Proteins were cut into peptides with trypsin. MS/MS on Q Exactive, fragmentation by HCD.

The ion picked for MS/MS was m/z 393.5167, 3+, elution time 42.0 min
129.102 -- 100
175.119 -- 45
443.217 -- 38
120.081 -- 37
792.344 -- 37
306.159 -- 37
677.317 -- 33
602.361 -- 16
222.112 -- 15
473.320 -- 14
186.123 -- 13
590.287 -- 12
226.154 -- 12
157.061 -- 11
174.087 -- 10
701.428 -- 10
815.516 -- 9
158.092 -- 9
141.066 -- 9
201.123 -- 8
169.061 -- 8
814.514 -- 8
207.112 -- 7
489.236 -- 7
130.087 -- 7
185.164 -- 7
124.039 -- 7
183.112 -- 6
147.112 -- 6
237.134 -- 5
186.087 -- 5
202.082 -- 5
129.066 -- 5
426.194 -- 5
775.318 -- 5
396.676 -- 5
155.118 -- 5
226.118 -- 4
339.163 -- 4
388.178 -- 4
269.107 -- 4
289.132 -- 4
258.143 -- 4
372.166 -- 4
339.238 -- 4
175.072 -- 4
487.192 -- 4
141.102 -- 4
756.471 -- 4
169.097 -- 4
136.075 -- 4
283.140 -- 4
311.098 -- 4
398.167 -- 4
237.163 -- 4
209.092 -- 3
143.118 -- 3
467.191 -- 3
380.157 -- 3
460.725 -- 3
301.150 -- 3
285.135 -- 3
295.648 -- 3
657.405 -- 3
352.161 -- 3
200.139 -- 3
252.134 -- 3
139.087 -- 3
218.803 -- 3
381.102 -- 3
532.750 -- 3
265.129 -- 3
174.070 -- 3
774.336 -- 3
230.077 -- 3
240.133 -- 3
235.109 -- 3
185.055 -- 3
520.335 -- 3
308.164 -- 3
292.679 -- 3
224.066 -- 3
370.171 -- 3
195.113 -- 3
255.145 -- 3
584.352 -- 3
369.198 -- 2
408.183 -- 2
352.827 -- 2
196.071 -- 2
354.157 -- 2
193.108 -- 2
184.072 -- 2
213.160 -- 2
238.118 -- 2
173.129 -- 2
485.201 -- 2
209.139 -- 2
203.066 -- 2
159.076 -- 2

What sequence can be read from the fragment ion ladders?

Precursor m/z 393.5167 at 3+ works out to 1177.528 Da neutral mass.

y series | from C-terminus | start H2O + H+ (19.018):
y1 175.119: +156.101 = R
y2 306.159: +131.040 = M
y3 443.217: +137.058 = H
y4 590.287: +147.070 = F
y5 677.317: +87.030 = S
y6 792.344: +115.027 = D
The gap from the last y ion to the whole peptide (MH+) is 386.19, which corresponds to an open gap

Result: <386.19>DSFHMR, incomplete where a mass is shown.

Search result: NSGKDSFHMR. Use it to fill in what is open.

- NSGK: calculated 386.191, observed 386.19
Calculated mass 1177.530 Da; observed 1177.528 Da.

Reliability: 0.99
Marked peaks: y_1 = 175.119, y_3 = 443.217, imm. F = 120.081, y_6 = 792.344, y_2 = 306.159, y_5 = 677.317, y_3^2+ = 222.112, internal-GK = 186.123, y_4 = 590.287, a_2 = 174.087, y_1-17 = 158.092, internal-SF-28 = 207.112, y_8^2+ = 489.236, b_2 = 202.082, y_3-17 = 426.194, y_6-17 = 775.318, y_6^2+ = 396.676, y_5^2+ = 339.163, internal-HM = 269.107, y_2-17 = 289.132, internal-SFH = 372.166, internal-DS-28 = 175.072, internal-DSFH = 487.192, y_7^2+ = 460.725, internal-GKD = 301.150, internal-FH = 285.135, y_4^2+ = 295.648, y_9^2+ = 532.750, y_6-18 = 774.336, internal-SF = 235.109, b_2-17 = 185.055, b_4-17 = 370.171, internal-SFH-18 = 354.157, b_2-18 = 184.072, b_5-17 = 485.201, internal-DS = 203.066
Another precursor seems to contribute: NANDLPKLVEGLKR (4+, m/z 392.48): b_2 = 186.087, y_4 = 473.320, y_5 = 602.361, y_6 = 701.428, y_7 = 814.514